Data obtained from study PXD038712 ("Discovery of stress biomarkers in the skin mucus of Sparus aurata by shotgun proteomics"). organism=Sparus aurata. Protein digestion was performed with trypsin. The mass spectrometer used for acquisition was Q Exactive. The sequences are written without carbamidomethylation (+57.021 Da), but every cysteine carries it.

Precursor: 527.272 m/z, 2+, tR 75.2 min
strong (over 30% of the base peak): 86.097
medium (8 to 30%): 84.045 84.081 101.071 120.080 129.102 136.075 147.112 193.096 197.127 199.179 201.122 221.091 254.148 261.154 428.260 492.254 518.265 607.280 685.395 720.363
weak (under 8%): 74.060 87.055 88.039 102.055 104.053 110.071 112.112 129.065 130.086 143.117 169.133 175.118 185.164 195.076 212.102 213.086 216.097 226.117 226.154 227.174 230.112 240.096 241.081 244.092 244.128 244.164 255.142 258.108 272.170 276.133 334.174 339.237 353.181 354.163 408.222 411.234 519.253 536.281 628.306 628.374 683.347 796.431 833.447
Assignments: 147.112 -> y1+, 261.154 -> y2+, 408.222 -> y3+, 536.281 -> y4+, 683.347 -> y5+, 796.431 -> y6+, 258.108 -> b2+, 129.102 -> y1-H2O+, 130.086 -> y1-NH3+, 244.128 -> y2-NH3+, 519.253 -> y4-NH3+, 240.096 -> b2-H2O+, 241.081 -> b2-NH3+, 353.181 -> b3-H2O+, 354.163 -> b3-NH3+, 628.306 -> b5-H2O+, 101.071 -> a1+, 230.112 -> a2+, 276.133 -> FQ internal, 84.045 -> immonium E-H2O, 84.081 -> immonium K-NH3, 86.097 -> immonium L/I, 87.055 -> immonium N, 102.055 -> immonium E, 120.080 -> immonium F
Suggested sequence: QELFQFNK
Posterior probability: 0.99
Theoretical neutral mass: 1052.5291 Da
Intensity explained: 48%
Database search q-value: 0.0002
Protein match: LLGL scribble cell polarity complex component 2 (LLGL2, A0A671VEN7)
Position in protein: 18-25
Organism: Sparus aurata
Stretches of unproven order: Q1-E2